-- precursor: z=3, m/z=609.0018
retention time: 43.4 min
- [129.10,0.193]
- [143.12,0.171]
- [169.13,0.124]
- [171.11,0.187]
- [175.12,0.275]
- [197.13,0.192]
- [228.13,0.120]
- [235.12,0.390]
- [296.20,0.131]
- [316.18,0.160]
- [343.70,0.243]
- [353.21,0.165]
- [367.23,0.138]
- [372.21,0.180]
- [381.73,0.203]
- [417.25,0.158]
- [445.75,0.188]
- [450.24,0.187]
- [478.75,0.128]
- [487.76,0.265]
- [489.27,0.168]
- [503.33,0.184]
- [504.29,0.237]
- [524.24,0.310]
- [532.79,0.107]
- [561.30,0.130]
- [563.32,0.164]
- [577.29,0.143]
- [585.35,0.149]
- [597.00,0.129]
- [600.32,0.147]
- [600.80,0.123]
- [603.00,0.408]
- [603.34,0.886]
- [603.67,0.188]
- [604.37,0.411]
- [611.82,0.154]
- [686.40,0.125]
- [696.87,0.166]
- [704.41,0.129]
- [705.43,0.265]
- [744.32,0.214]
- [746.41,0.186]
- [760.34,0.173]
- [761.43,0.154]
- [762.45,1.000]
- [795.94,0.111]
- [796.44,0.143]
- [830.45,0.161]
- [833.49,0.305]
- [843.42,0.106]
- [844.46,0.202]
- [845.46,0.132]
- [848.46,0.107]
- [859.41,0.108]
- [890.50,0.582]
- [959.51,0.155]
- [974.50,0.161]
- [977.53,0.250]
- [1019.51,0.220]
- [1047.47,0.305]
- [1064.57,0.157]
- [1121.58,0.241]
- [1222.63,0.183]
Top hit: HPVVAVTGSSGAGTTTVKR (prob. 0.99)
Formula: C77H133N25O26
Monoisotopic mass: 1823.9854 Da
Explained intensity: 73%
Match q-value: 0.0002
Neutral mass: 1823.984 Da
Peaks accounted for: 175.12 = y1 +R, 503.33 = y4 +TVK, 604.37 = y5 +T, 705.43 = y6 +T, 353.21 = y6++, 762.45 = y7 +G, 381.73 = y7++, 833.49 = y8 +A, 417.25 = y8++, 890.50 = y9 +G, 445.75 = y9++, 977.53 = y10 +S, 489.27 = y10++, 1064.57 = y11 +S, 532.79 = y11++, 1121.58 = y12 +G, 561.30 = y12++, 1222.63 = y13 +T, 611.82 = y13++, 696.87 = y15++ +AV, 746.41 = y16++ +V, 795.94 = y17++ +V, 844.46 = y18++ +P, 563.32 = y18+++, 235.12 = b2 +HP, 504.29 = b5 +VVA, 704.41 = b7 +VT, 761.43 = b8 +G, 848.46 = b9 +S, 959.51 = y10-H2O, 316.18 = b3-H2O, 585.35 = b6-H2O, 686.40 = b7-H2O, 343.70 = b7-H2O++, 372.21 = b8-H2O++, 830.45 = b9-H2O, 974.50 = b11-H2O, 487.76 = b11-H2O++, 603.00 = precursor-H2O+++, 143.12 = int. VA-CO, 169.13 = int. PV-CO, 171.11 = int. VA, 197.13 = int. PV, 296.20 = int. PVV, 367.23 = int. PVVA, 796.44 = y17++ iso1

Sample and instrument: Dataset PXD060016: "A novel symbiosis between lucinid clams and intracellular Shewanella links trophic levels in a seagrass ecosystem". Recorded for this sample: organism: Loripes orbiculatus with symbionts (Candidatus Thiodiazotropha taylori, Shewanella sp.); material: gill tissue; setting: intertidal seagrass sediment. The protein sample was treated with trypsin for digestion. Instrument used: Q Exactive HF. Fragmentation used: HCD.